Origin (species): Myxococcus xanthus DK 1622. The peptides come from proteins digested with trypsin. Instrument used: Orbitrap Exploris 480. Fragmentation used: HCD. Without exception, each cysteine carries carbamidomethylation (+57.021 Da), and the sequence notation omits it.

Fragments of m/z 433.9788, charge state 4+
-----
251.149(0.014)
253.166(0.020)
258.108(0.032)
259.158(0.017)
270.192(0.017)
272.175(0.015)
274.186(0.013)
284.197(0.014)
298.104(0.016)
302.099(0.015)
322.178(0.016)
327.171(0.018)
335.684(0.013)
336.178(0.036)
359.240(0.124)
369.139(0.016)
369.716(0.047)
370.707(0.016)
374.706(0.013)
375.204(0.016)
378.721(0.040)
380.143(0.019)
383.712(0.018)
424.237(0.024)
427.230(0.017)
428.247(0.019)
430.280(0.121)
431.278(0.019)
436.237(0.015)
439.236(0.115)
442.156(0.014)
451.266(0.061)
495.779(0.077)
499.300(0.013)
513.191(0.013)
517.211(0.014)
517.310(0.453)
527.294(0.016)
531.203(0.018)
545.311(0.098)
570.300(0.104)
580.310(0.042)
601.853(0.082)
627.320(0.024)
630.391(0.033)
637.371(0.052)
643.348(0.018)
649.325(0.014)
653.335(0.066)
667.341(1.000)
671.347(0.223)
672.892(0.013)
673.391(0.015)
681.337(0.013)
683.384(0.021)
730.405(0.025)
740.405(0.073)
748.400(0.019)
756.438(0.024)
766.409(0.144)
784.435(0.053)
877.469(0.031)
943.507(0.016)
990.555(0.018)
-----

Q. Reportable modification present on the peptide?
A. None.

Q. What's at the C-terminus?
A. K, that is, lysine.

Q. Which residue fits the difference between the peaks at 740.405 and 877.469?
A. Taking the difference yields 137.064, in agreement with histidine (H), residue mass 137.059.

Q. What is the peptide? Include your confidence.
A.
  SGEDAALVIHGHGTGALK 0.99

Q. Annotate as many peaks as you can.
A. 370.707 = y8 2+ | 439.236 = y9 2+ | 442.156 = b5-H2O | 495.779 = y10 2+ | 513.191 = b6-H2O | 531.203 = b6 | 545.311 = y11 2+ | 601.853 = y12 2+ | 637.371 = y13 2+ | 672.892 = y14 2+ | 673.391 = y14 2+ 13C | 683.384 = y7 | 730.405 = y15 2+ | 740.405 = y8 | 877.469 = y9 | 990.555 = y10
Likely also present: IRQGDTLSAIAR (3+), giving 270.192 = b2 | 359.240 = y3 | 430.280 = y4 | 517.310 = y5 | 570.300 = b5 | 630.391 = y6 | 671.347 = b6 | 784.435 = b7